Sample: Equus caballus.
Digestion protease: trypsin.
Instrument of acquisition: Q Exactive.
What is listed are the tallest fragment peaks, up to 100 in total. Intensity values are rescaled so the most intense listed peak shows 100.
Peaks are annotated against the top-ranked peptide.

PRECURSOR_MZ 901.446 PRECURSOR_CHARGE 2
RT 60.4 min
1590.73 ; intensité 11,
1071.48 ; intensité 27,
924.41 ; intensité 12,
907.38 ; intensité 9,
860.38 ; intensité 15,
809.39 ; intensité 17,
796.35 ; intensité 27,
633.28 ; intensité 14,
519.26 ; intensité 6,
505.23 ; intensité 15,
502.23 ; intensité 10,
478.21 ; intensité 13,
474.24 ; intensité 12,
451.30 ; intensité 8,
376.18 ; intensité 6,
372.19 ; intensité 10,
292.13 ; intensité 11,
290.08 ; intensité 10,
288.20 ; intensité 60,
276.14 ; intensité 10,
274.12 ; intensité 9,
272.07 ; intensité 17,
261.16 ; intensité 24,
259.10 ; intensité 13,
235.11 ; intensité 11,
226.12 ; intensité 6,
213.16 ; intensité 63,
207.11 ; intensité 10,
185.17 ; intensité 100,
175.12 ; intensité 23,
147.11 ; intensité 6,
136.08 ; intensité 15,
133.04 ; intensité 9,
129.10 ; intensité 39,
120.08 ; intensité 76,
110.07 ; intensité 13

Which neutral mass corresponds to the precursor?
Computed: 1800.877 Da. Method: (m/z − 1.00728) × 2.

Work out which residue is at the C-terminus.
That is lysine (K).

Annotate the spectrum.
ion	m/z
F immonium	120.08
y1-H2O	129.10
Y immonium	136.08
y1	147.11
a2	185.17
internal-FS-CO	207.11
b2	213.16
internal-FS	235.11
internal-SGN	259.10
y2	261.16
internal-FQ	276.14
internal-QY	292.13
internal-SGNL	372.19
y3	376.18
y4	505.23
y5	633.28
y6	796.35
y7-NH3	907.38
y7	924.41
y8	1071.48

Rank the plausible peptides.
#1 IVFSGNLFQYQEDNK, 0.99

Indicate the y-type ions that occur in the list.
y1, y2, y3, y4, y5, y6, y7 and y8.

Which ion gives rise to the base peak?
It is a2 at m/z 185.17: the first 2 residues (IV), charge 1+, minus CO.

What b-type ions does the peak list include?
b2.

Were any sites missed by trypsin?
The peptide contains none.